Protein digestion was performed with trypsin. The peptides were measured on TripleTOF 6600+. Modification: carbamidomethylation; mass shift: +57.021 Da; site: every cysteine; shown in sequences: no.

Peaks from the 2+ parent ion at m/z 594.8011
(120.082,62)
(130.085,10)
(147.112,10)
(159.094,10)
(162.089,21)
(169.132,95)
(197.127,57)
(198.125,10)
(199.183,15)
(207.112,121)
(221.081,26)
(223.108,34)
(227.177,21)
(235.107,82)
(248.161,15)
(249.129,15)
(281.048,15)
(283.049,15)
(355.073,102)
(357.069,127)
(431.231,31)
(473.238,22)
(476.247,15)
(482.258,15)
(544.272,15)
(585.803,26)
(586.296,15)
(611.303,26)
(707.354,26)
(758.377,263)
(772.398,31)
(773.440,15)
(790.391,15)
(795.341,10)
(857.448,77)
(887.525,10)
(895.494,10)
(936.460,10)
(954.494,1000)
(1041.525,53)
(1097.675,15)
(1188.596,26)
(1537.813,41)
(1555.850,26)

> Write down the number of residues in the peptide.
Its length is 10 residues.

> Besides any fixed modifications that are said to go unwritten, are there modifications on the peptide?
None to report.

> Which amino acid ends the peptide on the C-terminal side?
K (lysine).

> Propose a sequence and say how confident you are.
{"FSPVFEAYTK": "99%"}

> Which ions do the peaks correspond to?
y1 +K 147.112
y2 +T 248.161
y4 +AY 482.258
y5 +E 611.303
y6 +F 758.377
y7 +V 857.448
y8 +P 954.494
y9 +S 1041.525
b2 +FS 235.107
b4 +PV 431.231
b6 +FE 707.354
y1-NH3 130.085
a2 207.112
p-H2O++ 585.803
p-NH3++ 586.296
p 1188.596
internal-PV 197.127
internal-PVFE 473.238
immonium F 120.082